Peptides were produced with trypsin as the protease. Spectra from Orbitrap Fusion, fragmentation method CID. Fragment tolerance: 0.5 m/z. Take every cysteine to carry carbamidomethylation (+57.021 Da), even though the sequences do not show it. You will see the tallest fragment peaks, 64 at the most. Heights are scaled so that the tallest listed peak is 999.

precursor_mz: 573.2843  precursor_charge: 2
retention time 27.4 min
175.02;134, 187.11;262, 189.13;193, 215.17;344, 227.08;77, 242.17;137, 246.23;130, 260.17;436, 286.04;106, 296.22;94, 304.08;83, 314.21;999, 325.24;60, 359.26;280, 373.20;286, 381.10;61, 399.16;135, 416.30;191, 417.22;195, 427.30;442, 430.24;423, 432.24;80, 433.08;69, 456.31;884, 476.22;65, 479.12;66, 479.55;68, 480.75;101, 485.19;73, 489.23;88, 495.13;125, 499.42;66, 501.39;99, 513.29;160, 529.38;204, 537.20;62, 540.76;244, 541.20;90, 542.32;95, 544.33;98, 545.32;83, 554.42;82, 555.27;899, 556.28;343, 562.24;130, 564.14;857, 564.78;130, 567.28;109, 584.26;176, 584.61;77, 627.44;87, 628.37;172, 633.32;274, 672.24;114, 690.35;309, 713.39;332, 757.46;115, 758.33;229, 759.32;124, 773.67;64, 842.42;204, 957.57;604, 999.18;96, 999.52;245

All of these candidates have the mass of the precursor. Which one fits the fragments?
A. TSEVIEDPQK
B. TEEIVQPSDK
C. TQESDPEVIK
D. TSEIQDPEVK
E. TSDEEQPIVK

E = TSDEEQPIVK.

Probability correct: 0.99
Peaks accounted for: 189.13 -> b_2; 246.23 -> y_2; 286.04 -> b_3-H2O; 304.08 -> b_3; 359.26 -> y_3; 456.31 -> y_4; 479.12 -> y_8^2; 562.24 -> b_5; 564.14 -> parent-H2O^2; 584.26 -> y_5; 672.24 -> b_6-H2O; 690.35 -> b_6; 713.39 -> y_6; 842.42 -> y_7; 957.57 -> y_8; 999.52 -> b_9